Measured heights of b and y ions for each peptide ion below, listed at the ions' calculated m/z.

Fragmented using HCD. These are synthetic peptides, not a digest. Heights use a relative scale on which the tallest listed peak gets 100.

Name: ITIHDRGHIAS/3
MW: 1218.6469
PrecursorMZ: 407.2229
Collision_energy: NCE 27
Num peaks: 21
106.050 9 y1
177.087 9 y2
215.139 13 b2
290.171 2 y3
320.680 1 y6++
378.193 1 y7++
397.219 1 b7++
427.230 1 y4
446.723 44 y8++
465.749 100 b8++
484.251 1 y5
503.265 38 y9++
522.291 11 b9++
553.789 76 y10++
557.809 4 b10++
580.309 1 b5
640.353 3 y6
755.379 8 y7
793.432 1 b7
892.438 10 y8
930.490 7 b8

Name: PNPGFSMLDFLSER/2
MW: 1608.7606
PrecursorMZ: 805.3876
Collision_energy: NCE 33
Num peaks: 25
175.119 10 y1
212.103 85 b2
304.162 3 y2
309.156 1 b3
366.177 5 b4
391.194 14 y3
504.278 10 y4
505.752 1 y8++
513.246 4 b5
600.278 2 b6
622.803 1 y10++
651.346 45 y5
699.840 100 y12++
731.318 3 b7
756.861 4 y13++
766.373 38 y6
844.402 1 b8
879.457 43 y7
959.429 1 b9
1010.498 32 y8
1097.530 65 y9
1244.598 23 y10
1301.620 31 y11
1398.672 85 y12
1512.715 3 y13

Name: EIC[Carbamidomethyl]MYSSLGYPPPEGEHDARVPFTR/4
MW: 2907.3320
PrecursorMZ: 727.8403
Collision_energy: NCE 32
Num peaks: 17
175.119 8 y1
403.165 5 b3
423.751 33 y7++
504.251 9 y13+++
520.288 3 y4
536.602 47 y14+++
549.794 7 y9++
568.953 53 y15+++
642.826 11 y11++
707.347 13 y12++
755.873 42 y13++
804.400 71 y14++
846.494 5 y7
852.926 100 y15++
934.458 6 y16++
962.969 12 y17++
1041.438 5 b9

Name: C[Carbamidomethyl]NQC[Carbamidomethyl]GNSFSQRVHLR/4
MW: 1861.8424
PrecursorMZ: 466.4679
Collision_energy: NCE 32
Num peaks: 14
175.119 14 y1
275.081 12 b2
288.203 3 y2
403.139 19 b3
404.749 10 y6++
425.262 5 y3
448.265 100 y7++
521.799 40 y8++
524.330 5 y4
563.170 3 b4
565.315 55 y9++
620.192 2 b5
622.336 23 y10++
650.847 11 y11++

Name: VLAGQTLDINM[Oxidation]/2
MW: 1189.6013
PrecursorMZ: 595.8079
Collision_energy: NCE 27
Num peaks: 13
166.053 79 y1
213.160 39 b2
280.096 100 y2
393.180 6 y3
469.277 15 b5
508.207 8 y4
570.325 7 b6
621.291 5 y5
683.409 9 b7
722.339 5 y6
798.436 58 b8
911.520 7 b9
978.456 6 y9